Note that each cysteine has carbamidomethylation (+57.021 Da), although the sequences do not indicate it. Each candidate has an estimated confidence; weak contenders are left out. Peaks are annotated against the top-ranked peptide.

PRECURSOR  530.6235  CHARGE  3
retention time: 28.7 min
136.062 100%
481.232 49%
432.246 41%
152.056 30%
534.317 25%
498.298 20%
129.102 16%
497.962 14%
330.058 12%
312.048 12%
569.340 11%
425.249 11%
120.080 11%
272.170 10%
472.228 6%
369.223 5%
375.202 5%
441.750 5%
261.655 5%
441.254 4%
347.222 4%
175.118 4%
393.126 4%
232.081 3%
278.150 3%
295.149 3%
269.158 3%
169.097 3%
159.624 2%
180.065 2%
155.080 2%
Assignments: 534.32 -> y10-H3PO4++, 498.30 -> p-H3PO4+++ M+1, 497.96 -> p-H3PO4+++, 425.25 -> b5, 272.17 -> y2, 369.22 -> y3, 261.66 -> b6++, 347.22 -> y6++, 175.12 -> y1, 169.10 -> b2-NH3
Rank 1: KGPAAPPPT[Phospho]PVKPPR, probability 0.90
PTMs: phosphorylation on T9 | Molecular formula: C70H117N20O20P | Theoretical neutral mass: 1588.8491 Da | Mass error: -0.2 ppm | Bonds covered: 6 of 14 | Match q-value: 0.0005 | Precursor neutral mass: 1588.849 Da | Order not fixed by the main ion series: K1-A5, P7-T9, P10-K12

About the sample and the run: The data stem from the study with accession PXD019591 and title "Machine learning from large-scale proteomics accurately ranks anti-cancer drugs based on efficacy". The specimen is from Homo sapiens. Protein digestion was performed with trypsin. Measurements were performed with Q Exactive Plus as the instrument.